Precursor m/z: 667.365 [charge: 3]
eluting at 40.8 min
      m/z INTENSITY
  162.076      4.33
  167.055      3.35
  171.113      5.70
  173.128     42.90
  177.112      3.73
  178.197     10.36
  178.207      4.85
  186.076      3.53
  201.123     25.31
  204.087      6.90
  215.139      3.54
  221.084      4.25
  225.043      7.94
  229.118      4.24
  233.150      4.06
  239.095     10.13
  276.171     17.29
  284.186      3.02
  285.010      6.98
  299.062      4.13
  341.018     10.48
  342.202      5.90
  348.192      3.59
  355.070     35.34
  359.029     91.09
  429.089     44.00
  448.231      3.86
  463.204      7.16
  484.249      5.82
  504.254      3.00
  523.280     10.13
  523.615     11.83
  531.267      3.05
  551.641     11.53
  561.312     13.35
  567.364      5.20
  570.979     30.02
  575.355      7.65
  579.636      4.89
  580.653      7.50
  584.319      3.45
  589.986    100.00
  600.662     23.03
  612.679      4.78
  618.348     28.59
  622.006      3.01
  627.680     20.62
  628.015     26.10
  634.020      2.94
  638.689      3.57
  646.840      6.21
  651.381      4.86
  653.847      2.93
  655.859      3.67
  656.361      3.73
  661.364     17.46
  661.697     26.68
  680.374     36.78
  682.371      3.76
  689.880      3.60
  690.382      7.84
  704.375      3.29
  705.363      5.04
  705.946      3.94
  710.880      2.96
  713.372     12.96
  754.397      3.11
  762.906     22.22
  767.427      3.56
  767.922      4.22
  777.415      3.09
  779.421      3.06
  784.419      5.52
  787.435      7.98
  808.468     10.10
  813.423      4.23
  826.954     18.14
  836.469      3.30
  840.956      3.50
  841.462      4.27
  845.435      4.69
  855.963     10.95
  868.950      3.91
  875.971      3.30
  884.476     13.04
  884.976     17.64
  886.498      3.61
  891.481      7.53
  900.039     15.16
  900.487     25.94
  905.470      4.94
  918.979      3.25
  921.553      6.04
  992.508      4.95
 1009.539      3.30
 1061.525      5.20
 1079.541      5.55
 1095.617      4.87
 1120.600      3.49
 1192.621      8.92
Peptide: SIFKVDSQSSLKPVGHGIT - 0.99
PTMs: none; Elemental formula: C89H146N24O28; Monoisotopic mass: 1999.0738 Da; Explained intensity: 40%; Backbone bonds with an ion: 15 of 18; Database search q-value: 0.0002; Observed mass: 1999.073 Da; Stretches of unproven order: S1-I2, P13-V14, I18-T19
Identified fragments:
- y2, 233.150
- y5, 484.249
- y7, 680.374
- y8, 808.468
- y9, 921.553
- y11, 1095.617
- y13²⁺, 655.859
- y14²⁺, 713.372
- y15²⁺, 762.906
- y16²⁺, 826.954
- y16³⁺, 551.641
- y17²⁺, 900.487
- y17³⁺, 600.662
- b2, 201.123
- b3, 348.192
- b5, 575.355
- b6, 690.382
- b7, 777.415
- b8, 905.470
- b9, 992.508
- b10, 1079.541
- b11, 1192.621
- b15²⁺, 787.435
- b16²⁺, 855.963
- b17²⁺, 884.476
- y2-H2O, 215.139
- y15-NH3²⁺, 754.397
- y17-H2O²⁺, 891.481
- b10-H2O, 1061.525
- b10-H2O²⁺, 531.267
- a2, 173.128
- precursor-H2O³⁺, 661.364
- precursor-NH3³⁺, 661.697
- PVGHG internal, 448.231
- PVGHGI internal, 561.312
- y13²⁺ iso1, 656.361
- b17²⁺ iso1, 884.976

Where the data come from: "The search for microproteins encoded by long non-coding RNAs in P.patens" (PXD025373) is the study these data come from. The sample was taken from Physcomitrium patens. Endogenous peptide extraction as described previously; LC-MS/MS on a Q Exactive HF. The sample: material: gametophore; extract: endogenous peptides. Digestion enzyme: none used. Fragmentation by HCD; spectra measured on Q Exactive HF.